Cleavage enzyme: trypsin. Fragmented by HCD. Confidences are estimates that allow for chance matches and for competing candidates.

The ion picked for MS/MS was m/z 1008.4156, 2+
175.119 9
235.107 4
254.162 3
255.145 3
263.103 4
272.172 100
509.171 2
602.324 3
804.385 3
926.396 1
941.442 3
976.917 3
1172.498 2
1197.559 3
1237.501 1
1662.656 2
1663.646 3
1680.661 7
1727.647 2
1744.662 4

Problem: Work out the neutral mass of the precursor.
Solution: A neutral mass of 2014.817 Da follows from (m/z − 1.00728) × 2.

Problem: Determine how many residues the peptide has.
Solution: Number of residues: 17.

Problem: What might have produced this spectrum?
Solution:
  DFMDYM[Oxidation]GAQHSDSKDPR, probability 0.95

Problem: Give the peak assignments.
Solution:
y2	272.17
y1	175.12
b15-CH4SO	1680.66
b2	263.10
b15	1744.66
a2	235.11
y11	1197.56
y5	602.32
y7	804.39
y8	941.44
y2-NH3	255.15
y2-H2O	254.16
b4	509.17
b15-NH3	1727.65

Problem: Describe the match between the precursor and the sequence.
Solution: m/z calculated: 1008.4147. Resulting error: +0.9 ppm.

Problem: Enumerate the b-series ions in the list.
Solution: b2, b4 and b15.

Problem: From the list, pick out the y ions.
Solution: y1, y2, y5, y7, y8 and y11.